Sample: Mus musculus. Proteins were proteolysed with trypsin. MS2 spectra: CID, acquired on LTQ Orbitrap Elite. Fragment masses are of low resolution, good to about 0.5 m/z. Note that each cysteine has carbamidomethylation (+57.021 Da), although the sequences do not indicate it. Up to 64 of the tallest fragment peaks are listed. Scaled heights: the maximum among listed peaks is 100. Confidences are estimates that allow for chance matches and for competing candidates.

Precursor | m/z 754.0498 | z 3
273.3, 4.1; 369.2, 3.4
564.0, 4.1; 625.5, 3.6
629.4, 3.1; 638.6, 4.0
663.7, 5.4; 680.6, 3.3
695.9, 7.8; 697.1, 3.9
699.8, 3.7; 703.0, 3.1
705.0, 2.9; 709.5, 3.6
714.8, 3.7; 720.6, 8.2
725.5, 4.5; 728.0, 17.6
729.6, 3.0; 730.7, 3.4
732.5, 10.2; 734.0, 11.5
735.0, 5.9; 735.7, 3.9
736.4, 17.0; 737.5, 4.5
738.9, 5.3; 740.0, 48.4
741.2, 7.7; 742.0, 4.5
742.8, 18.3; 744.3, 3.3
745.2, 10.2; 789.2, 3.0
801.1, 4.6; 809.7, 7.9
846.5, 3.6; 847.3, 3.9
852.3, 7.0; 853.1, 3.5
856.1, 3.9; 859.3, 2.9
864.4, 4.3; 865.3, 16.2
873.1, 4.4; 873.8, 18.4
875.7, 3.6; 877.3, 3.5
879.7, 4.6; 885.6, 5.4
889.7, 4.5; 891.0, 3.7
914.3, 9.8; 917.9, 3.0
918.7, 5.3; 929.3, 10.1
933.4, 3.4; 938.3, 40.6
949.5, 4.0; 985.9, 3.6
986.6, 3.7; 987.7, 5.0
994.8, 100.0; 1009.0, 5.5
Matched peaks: y12(2+) 695.9; y13(2+) 745.2; y15(2+) 873.8; y16(2+) 938.3; y17(2+) 994.8; y18(3+) 720.6; b2 273.3; b15(2+) 865.3; y13-H2O(2+) 736.4; b16(2+) or y16-H2O(2+) 929.3
Rank 1: TK[Carbamyl]LEQQVDDLEGSLEQEKK (65%); [Carbamyl]-TKLEQQVDDLEGSLEQEKK (25%)
Localization is not certain.